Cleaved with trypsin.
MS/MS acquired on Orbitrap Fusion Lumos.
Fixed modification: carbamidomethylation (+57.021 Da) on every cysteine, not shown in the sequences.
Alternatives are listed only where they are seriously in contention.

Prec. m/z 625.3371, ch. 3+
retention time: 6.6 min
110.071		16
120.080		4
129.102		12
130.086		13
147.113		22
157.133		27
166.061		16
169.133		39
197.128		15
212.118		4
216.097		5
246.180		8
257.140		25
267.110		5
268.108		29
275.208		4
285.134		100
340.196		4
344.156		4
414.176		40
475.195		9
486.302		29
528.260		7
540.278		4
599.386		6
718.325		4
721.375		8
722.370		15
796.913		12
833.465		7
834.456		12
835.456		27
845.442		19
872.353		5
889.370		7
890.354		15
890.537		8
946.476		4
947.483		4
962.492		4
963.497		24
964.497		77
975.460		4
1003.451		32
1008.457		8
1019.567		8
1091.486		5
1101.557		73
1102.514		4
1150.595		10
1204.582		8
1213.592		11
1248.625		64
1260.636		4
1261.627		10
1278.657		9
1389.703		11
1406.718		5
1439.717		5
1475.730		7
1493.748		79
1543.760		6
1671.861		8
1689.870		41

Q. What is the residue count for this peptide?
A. The peptide has 17 residues.

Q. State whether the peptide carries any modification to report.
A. No, none.

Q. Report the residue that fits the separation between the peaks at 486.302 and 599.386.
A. The gap equals 113.084 and corresponds to leucine or isoleucine (L/I), which has a residue mass of 113.084.

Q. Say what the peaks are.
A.
  147.113 y1 +K
  275.208 y2 +K
  486.302 y4 +PN
  599.386 y5 +L
  1019.567 y9
  1150.595 y10 +M
  1278.657 y11 +Q
  1406.718 y12 +Q
  1493.748 y13 +S
  796.913 y14^2 +V
  1689.870 y15 +P
  845.442 y15^2
  129.102 y1-H2O
  130.086 y1-NH3
  1261.627 y11-NH3
  1389.703 y12-NH3
  1475.730 y13-H2O
  1671.861 y15-H2O
  157.133 a2
  340.196 int PNK
  344.156 int SQQ
  475.195 int SQQM
  540.278 int PVSQQ
  110.071 imm H

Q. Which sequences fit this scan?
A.
1. AIPVSQQMEGPHLPNKK: 99%

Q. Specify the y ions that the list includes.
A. y1, y2, y4, y5, y9, y10, y11, y12, y13, y14 and y15.

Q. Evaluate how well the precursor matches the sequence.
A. The calculated value is m/z 625.3366, and the resulting error is +0.8 ppm.

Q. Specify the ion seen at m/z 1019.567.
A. The identity of the m/z 1019.567 peak is y9: the last 9 residues (EGPHLPNKK), charge 1+.

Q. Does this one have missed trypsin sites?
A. missed=1; after K16.